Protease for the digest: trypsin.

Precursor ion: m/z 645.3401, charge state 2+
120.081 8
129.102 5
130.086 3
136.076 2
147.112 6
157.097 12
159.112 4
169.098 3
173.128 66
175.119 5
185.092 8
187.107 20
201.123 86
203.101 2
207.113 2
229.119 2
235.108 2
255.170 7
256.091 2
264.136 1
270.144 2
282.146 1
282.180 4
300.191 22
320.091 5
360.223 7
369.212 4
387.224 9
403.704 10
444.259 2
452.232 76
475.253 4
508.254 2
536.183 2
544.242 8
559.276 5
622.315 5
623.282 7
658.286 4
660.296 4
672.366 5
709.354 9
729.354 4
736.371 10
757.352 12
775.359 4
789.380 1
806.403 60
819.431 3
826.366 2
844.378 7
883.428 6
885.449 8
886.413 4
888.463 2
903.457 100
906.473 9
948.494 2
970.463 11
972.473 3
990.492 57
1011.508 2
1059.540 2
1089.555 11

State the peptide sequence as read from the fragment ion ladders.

A neutral mass of 1288.666 Da follows from the precursor at m/z 645.3401 with charge 2+.

y series, reading in from the C-terminus, initial value water plus a proton (19.018):
y1 147.112: +128.094 = K
y3 360.223: +213.111 = a gap that may be G + R, or N + V (this step gives no order)
y4 475.253: +115.030 = D
y5 622.315: +147.062 = F
y6 709.354: +87.039 = S
y7 806.403: +97.049 = P
y8 903.457: +97.054 = P
y9 990.492: +87.035 = S
y10 1089.555: +99.063 = V
Mass difference, last y ion to MH+: 200.12 = a gap that may be L/I + S, or T + V (this step gives no order)

The b series is read from the N-terminus and starts from a proton (1.007):
b2 201.123: +200.116 = a gap that may be L/I + S, or T + V (this step gives no order)
b3 300.191: +99.068 = V
b4 387.224: +87.033 = S

The steps fix [200.116 Da]VSPPSFD[213.111 Da]K, where a mass stands for residues that they leave open.

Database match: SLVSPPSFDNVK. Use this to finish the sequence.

200.116 Da is SL, whose residues add up to 200.116.
213.111 Da is NV, whose residues add up to 213.111.
Total: 1288.666 Da calculated, 1288.666 Da from the precursor.

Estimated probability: 0.99
Peak assignments: y8 (903.457) | b2 (201.123) | y8^2 (452.232) | a2 (173.128) | y7 (806.403) | y9 (990.492) | b3 (300.191) | int VS (187.107) | int SP-CO (157.097) | y10 (1089.555) | y7^2 (403.704) | y6 (709.354) | b4 (387.224) | int PPSFD (544.242) | int SP (185.092) | imm F (120.081) | y8-H2O (885.449) | y3 (360.223) | y1 (147.112) | y1-H2O (129.102) | y5 (622.315) | int PPSFDN (658.286) | y4 (475.253) | int VS-CO (159.112) | b4-H2O (369.212) | int PSFDNV (660.296) | b3-H2O (282.180) | int VS-H2O (169.098) | y9-H2O (972.473) | y1-NH3 (130.086) | int SF-CO (207.113) | int SF (235.108) | int SPP-H2O (264.136) | y7-NH3 (789.380) | int SPP (282.146)